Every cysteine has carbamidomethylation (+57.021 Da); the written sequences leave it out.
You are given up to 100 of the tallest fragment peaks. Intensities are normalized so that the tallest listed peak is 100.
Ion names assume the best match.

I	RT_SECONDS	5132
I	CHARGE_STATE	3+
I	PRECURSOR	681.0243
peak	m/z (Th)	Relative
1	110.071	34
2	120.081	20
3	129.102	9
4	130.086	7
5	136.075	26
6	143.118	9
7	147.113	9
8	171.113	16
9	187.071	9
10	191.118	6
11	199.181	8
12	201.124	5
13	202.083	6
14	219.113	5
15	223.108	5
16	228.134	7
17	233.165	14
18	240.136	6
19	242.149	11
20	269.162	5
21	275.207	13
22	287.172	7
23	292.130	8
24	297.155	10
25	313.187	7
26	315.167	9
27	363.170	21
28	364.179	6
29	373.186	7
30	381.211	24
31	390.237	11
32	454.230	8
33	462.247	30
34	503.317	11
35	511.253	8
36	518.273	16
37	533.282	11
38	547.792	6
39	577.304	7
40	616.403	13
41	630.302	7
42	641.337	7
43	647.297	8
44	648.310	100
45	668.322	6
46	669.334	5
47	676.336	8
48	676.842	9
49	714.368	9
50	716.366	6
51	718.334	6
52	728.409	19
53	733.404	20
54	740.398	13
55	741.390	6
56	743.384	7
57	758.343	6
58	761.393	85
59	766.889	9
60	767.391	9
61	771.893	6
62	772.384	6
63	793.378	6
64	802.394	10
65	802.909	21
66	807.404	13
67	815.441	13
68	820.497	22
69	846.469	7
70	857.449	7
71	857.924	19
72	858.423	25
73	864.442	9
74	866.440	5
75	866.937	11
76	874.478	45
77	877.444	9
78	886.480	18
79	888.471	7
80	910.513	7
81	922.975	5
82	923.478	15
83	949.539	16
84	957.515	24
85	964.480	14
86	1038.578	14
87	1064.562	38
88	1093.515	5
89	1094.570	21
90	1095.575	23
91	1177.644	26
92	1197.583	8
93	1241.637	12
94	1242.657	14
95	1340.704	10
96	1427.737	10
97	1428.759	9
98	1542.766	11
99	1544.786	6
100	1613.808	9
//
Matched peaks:
* 120.081 = F immonium
* 129.102 = y1-18
* 130.086 = y1-17
* 136.075 = Y immonium
* 143.118 = a2
* 147.113 = y1
* 171.113 = b2
* 202.083 = GGS internal
* 228.134 = b3
* 275.207 = y2
* 287.172 = a4
* 297.155 = b4-18
* 315.167 = b4
* 390.237 = y3
* 503.317 = y4
* 616.403 = y5
* 714.368 = y12^2+
* 771.893 = y13^2+
* 807.404 = y14^2+
* 820.497 = y7
* 949.539 = y8
* 964.480 = y18^2+
* 1064.562 = y9
* 1177.644 = y10
* 1340.704 = y11
* 1427.737 = y12
* 1542.766 = y13
* 1613.808 = y14
Best hit: LGGSLADSYLDEGFLLDKK (prob. 0.99)
Chemical formula: C92H145N21O31 | Explained intensity: 27% | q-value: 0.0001 | From protein: T-complex protein 1 subunit beta (Cct2, Q5XIM9) | Measured neutral mass: 2040.051 Da

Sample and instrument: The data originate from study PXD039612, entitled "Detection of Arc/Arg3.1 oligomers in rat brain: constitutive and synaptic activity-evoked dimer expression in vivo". The sample is from Rattus norvegicus. The proteins underwent trypsin digestion. Instrument = Orbitrap Exploris 480; fragmentation = HCD.